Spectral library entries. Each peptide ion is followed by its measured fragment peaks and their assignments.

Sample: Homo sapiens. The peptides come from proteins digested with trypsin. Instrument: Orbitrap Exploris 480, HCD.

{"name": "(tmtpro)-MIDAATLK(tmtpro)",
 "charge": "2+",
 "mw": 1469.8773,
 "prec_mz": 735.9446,
 "mass_to_charge": [110.071,120.080,136.075,138.055,145.640,145.751,159.091,173.149,175.118,178.166,179.169,213.086,230.170,232.176,233.180,305.214,323.224,376.251,388.287,404.283,408.259,418.297,436.254,440.281,451.319,509.303,521.343,548.371,549.338,550.745,564.402,622.388,647.387,664.364,665.450,679.372,707.406,726.938,762.411,778.444,806.438,807.524,863.452,879.491,889.475,907.485,922.550,953.417,976.543,992.576,1002.559,1006.540,1020.570,1035.635,1038.578,1150.608,1166.676,1238.707,1241.720,1292.732,1297.759,1309.746,1310.745,1315.766],
 "intensity": [129,198,98,80,44,28,39,39,96,41,61,30,274,149,185,375,198,29,74,37,168,30,597,33,719,38,74,29,216,41,285,36,37,741,368,30,39,68,34,70,469,423,75,39,155,379,226,68,29,33,174,29,165,205,28,29,107,62,102,104,49,172,999,562],
 "assignment": ["","","","","","","","","","","","","","","","whole tag","","","","","a1","","b1","","y1","","a2","","b2","","y2","","","b3","y3","","","p-H2O++","","a5","b5","y5","","a6","b6-H2O","b6","y6","","","a7","b7-H2O","","b7","y7","","","","","","","","","",""]}
Confidence: 99%

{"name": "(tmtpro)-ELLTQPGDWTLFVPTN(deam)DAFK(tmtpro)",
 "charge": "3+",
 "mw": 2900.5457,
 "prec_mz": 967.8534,
 "mass_to_charge": [120.080,121.954,138.055,159.091,171.112,199.107,215.138,230.113,230.170,270.108,270.122,305.214,314.134,323.224,372.234,388.287,410.166,422.167,428.193,429.160,434.256,436.263,451.319,456.187,500.197,539.224,547.340,549.292,557.234,598.387,652.307,660.424,669.424,670.319,672.858,701.370,705.372,714.377,723.382,743.461,761.471,770.918,778.497,784.451,817.387,845.504,861.536,871.519,879.569,888.526,889.529,899.478,1000.525,1043.603,1079.567,1096.575,1097.578,1158.630,1196.646,1298.690,1343.719,1427.746,1445.757,1558.846],
 "intensity": [77,41,41,181,36,28,29,28,40,238,26,39,24,34,34,31,47,37,84,52,71,30,238,66,32,255,96,96,61,173,33,240,143,39,72,25,27,56,105,71,200,36,55,93,26,41,74,242,24,92,999,74,64,36,51,56,799,215,78,71,51,37,28,24],
 "assignment": ["imm. F","","","imm. W","int(PT-CO)","int(PT)","int(LT)","int(TQ)","","int(PGD)","","whole tag","int(PTN(deam))","","","","","","","int(PTN(deam)D)","b1","","y1","int(PGDW)","int(PTN(deam)DA)","","b2","y7++","int(PGDWT)","y2","","b3","y3","int(PGDWTL)","","","","","","b4-H2O","b4","y11-NH3++","","y4","","","a5","b5-H2O","","","b5","y5","y6","b7","y7-H2O","","y7","b8","y8","","y9","b10-H2O","b10","b11"]}
Confidence: 99%

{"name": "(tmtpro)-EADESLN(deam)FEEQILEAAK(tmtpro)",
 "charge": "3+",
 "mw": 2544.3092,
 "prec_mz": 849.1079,
 "mass_to_charge": [110.071,120.080,136.075,159.091,175.119,185.092,197.128,201.123,213.087,214.154,215.139,217.097,227.175,229.118,230.169,233.180,235.107,240.097,241.081,242.149,243.133,258.108,259.092,263.102,276.119,305.214,316.149,321.209,323.224,369.140,387.150,388.286,392.145,404.282,409.695,434.256,451.319,466.237,505.293,521.186,522.356,564.330,593.392,620.320,649.245,704.423,722.435,749.362,762.328,817.488,818.382,835.519,836.393,855.902,903.469,921.480,931.465,948.603,949.477,1064.504,1211.571,1340.612,1469.655,1597.711],
 "intensity": [63,520,229,169,107,67,57,59,68,71,87,66,53,58,225,96,370,131,255,70,113,147,122,154,53,248,57,59,222,145,126,121,195,79,62,146,999,112,103,157,837,82,692,276,83,79,552,408,73,63,314,585,729,113,58,131,364,129,982,389,419,208,178,93],
 "assignment": ["","imm. F","","","","","","int(SL)","","int(QI-CO)","int(LE-CO)","","int(IL)","int(LN(deam))","","","int(N(deam)F-CO)","int(EQ-H2O)","int(EE-H2O)","int(QI)","int(LE)","int(EQ)","int(EE)","int(N(deam)F)","","whole tag","int(SLN(deam))","","","int(EEQ-H2O)","int(EEQ)","","int(N(deam)FE)","","","b1","y1","","b2","int(N(deam)FEE)","y2","","y3","b3","","y4-H2O","y4","b4","","","b5-H2O","y5","b5","","","a6","b6-H2O","y6","b6","b7","b8","b9","b10","b11"]}
Confidence: 99%

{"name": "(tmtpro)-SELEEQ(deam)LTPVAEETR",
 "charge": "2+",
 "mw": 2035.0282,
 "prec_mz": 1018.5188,
 "mass_to_charge": [110.071,113.170,113.225,120.081,121.028,136.076,138.055,144.065,158.092,168.065,171.076,175.119,186.076,204.086,230.170,232.177,274.092,276.166,305.214,323.224,362.235,366.139,388.286,392.246,397.207,405.209,451.319,493.294,521.288,534.250,605.288,606.377,618.319,634.372,735.419,763.414,784.384,801.408,858.431,892.455,902.455,996.505,1003.509,1009.513,1015.539,1021.499,1134.583,1144.585,1191.607,1217.616,1235.632,1273.625,1402.665,1431.749,1515.754,1644.803,1804.863,1806.864,1858.872,1862.895,1874.894,1875.899,1878.905,1880.912],
 "intensity": [83,274,67,130,66,169,999,64,79,285,158,546,127,362,364,150,110,441,282,245,76,110,72,232,61,191,136,89,334,67,105,66,104,298,65,339,128,680,80,264,243,170,56,348,274,524,326,328,95,147,369,369,247,67,256,176,78,77,119,72,203,511,516,562],
 "assignment": ["","","","","","","","","y1-NH3","","","y1","","","","","","y2","whole tag","","","","","b1","int(PVAE)","y3","","a2","b2","y4","y5","a3","","b3","a4","b4","y7-NH3","y7","","b5","y8","","","p-H2O++","y9","b6","b7","y10","","b8-H2O","b8","y11","y12","b10","y13","y14","","","","","","","",""]}
Confidence: 99%